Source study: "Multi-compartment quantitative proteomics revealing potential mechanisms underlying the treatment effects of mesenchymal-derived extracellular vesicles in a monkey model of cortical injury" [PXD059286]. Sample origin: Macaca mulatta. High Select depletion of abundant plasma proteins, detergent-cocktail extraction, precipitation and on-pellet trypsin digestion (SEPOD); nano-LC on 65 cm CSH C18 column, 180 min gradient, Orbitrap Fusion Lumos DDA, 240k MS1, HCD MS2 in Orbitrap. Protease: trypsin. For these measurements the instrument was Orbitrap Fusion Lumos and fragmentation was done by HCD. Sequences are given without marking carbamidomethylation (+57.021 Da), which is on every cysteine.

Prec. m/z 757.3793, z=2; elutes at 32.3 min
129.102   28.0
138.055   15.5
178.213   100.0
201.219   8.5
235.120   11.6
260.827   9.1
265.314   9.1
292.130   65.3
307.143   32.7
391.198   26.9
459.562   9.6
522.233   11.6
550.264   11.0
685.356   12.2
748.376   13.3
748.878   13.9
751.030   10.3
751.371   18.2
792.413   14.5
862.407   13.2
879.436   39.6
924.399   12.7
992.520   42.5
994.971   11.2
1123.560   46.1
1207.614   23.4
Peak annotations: [(307.143, "y2 +CK"), (550.264, "y4 +KD"), (879.436, "y7 +SNK"), (992.520, "y8 +L"), (1123.560, "y9 +M"), (685.356, "y11++ +FV"), (292.130, "b3 +SGF"), (391.198, "b4 +V"), (522.233, "b5 +M"), (1207.614, "b11"), (129.102, "y1-H2O"), (862.407, "y7-NH3"), (748.376, "p-H2O++"), (748.878, "p-H2O++ isotope")]
Sequences that fit:
  SGFVMLSNKKDCK: 0.99
Modified residues: only the fixed ones
Explained intensity: 62%
Precursor neutral mass: 1512.744 Da
Residues the ladder does not order: S1-G2, S7-K9, K10-D11, C12-K13